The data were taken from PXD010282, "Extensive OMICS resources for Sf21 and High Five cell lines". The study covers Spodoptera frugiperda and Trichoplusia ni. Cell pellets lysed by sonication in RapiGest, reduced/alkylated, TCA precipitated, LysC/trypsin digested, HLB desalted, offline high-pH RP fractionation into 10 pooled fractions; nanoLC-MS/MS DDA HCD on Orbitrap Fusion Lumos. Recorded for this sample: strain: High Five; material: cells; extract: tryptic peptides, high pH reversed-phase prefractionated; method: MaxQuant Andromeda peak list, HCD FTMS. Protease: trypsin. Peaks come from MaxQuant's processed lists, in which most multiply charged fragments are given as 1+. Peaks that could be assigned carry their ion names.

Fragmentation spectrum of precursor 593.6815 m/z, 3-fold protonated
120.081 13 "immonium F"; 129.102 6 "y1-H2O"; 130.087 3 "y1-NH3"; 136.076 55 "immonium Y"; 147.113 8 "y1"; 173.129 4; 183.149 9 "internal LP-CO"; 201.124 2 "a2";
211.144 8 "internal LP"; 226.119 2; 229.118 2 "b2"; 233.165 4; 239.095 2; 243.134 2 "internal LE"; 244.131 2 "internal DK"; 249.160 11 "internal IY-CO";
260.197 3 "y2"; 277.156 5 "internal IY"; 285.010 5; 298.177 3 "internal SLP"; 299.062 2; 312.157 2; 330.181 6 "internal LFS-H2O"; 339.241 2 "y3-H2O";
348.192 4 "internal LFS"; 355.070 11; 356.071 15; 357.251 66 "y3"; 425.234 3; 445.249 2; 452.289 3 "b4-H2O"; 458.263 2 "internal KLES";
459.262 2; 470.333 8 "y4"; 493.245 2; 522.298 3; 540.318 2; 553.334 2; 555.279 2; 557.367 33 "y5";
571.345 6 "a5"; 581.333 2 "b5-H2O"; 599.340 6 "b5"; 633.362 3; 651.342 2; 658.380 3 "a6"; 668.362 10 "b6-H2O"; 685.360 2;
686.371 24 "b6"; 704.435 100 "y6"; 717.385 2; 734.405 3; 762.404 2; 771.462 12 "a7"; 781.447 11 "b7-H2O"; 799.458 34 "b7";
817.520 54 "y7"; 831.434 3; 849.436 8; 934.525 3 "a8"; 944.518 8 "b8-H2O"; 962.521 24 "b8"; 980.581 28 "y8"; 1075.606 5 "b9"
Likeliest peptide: IDKLESIYLFSLPIK, probability 0.99
Mods: none | Share of listed intensity explained: 86% | Bonds covered: 11 of 14 | Protein match: Small ribosomal subunit protein uS5 (LOC118263612, Q8I865) | Observed mass: 1778.023 Da